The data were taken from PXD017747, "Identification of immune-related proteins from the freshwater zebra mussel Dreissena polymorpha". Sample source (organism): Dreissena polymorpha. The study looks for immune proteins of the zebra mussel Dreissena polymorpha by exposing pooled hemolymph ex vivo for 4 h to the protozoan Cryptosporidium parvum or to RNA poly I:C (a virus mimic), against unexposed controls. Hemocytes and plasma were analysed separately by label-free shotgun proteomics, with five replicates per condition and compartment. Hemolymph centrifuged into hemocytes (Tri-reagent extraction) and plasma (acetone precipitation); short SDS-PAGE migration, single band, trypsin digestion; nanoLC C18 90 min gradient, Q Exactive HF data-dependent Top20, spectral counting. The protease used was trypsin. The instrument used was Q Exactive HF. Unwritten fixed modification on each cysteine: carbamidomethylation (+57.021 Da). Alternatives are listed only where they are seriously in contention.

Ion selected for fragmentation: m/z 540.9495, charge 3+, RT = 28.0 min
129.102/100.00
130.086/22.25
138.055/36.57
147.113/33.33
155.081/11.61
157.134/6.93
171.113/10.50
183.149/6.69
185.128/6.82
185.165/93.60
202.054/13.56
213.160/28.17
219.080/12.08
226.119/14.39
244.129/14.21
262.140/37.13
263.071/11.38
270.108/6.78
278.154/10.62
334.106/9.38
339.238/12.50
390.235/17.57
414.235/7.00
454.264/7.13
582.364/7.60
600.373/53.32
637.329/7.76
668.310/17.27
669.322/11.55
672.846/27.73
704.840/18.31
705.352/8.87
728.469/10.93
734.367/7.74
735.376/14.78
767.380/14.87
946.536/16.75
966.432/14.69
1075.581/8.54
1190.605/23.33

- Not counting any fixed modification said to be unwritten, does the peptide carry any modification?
  Yes: oxidation on M4.

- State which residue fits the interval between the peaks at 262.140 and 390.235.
  A residue mass of 128.095, that of lysine (K), matches the observed gap of 128.095.

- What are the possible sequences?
  VLAM[+15.9949]DESMKPIKDK (prob. 0.99)

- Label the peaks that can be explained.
  129.102: y(1)-H2O | 185.165: a(2) | 600.373: y(5) | 262.140: y(2) | 147.113: y(1) | 213.160: b(2) | 672.846: y(12)-CH4SO++ | 1190.605: y(10) | 130.086: y(1)-NH3 | 704.840: y(12)++ | 390.235: y(3) | 946.536: y(8) | 244.129: y(2)-H2O | 339.238: int(KPI) | 219.080: int(AM[+15.9949]) | 669.322: y(11)++ | 263.071: int(M[+15.9949]D) | 728.469: y(6) | 334.106: int(AM[+15.9949]D) | 1075.581: y(9) | 637.329: y(11)-CH4SO++ | 582.364: y(5)-H2O | 454.264: int(PIKD) | 157.134: int(LA-CO) | 185.128: int(LA)

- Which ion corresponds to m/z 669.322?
  The ion y(11)++ gives the peak at m/z 669.322; it corresponds to the last 11 residues (MDESMKPIKDK), charge 2+.

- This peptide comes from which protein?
  Complement component C3 (DPMN_128616, A0A9D4H4B5), residues 146 to 159.